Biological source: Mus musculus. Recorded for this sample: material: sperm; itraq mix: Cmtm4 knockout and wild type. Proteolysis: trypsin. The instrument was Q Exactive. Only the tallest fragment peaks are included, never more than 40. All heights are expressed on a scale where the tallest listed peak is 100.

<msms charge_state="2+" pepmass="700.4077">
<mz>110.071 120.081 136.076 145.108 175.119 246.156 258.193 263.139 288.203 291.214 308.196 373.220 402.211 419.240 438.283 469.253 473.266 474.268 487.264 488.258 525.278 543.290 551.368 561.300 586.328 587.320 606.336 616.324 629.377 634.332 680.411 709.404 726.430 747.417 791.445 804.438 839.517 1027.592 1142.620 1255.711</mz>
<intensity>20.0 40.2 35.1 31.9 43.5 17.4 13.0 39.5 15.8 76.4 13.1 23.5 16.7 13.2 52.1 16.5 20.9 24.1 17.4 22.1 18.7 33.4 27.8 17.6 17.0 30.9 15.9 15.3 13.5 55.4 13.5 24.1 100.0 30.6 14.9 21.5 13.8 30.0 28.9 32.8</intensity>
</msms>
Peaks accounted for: 120.081 = imm(F); 145.108 = cleaved tag; 175.119 = y1; 258.193 = b1; 308.196 = internal-IPP; 373.220 = b2; 402.211 = y3-NH3; 419.240 = y3; 543.290 = b4-H2O; 561.300 = b4; 629.377 = y5; 709.404 = y6-NH3; 726.430 = y6; 839.517 = y7; 1027.592 = y9; 1142.620 = y10
Proposed sequence: [iTRAQ4plex]-LDSTIPPLPFR
Est. probability: 99%
Other candidates: none
Mods: an iTRAQ 4-plex tag on the N-terminus
Matched intensity: 41%
Bonds covered: 7 of 10
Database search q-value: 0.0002
Observed mass: 1398.801 Da